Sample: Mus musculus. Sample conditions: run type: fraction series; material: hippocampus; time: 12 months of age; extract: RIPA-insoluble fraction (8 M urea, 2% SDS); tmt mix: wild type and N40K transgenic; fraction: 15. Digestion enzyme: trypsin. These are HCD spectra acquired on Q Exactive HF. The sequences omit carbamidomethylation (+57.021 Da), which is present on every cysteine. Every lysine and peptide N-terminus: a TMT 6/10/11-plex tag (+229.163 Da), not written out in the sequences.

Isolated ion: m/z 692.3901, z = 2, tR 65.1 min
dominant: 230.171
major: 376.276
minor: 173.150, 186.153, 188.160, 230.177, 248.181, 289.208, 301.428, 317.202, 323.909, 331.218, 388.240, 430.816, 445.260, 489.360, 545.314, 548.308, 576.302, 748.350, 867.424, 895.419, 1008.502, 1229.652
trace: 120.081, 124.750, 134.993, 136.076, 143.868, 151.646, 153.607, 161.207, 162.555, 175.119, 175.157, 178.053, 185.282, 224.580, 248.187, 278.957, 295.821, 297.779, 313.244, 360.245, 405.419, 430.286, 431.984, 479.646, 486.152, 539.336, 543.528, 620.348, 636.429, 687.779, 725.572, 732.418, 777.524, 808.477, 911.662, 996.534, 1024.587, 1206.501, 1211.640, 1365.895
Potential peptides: {"SAGMDGFLK": 0.99}
Modified residues: only the fixed ones
Theoretical neutral mass: 1382.7634 Da
Error: +1.6 ppm
Bond coverage: 7 of 8
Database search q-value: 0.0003
Precursor neutral mass: 1382.766 Da
Residues the ladder does not order: D5-G6
Fragment matches: 120.081 (imm F), 230.171 (whole tag), 289.208 (a1+), 317.202 (b1+), 360.245 (a2+), 376.276 (y1+), 388.240 (b2+), 445.260 (b3+), 489.360 (y2+), 548.308 (a4+), 576.302 (b4+), 636.429 (y3+), 748.350 (b6+), 808.477 (y5+), 867.424 (a7+), 895.419 (b7+), 996.534 (y7+), 1008.502 (b8+)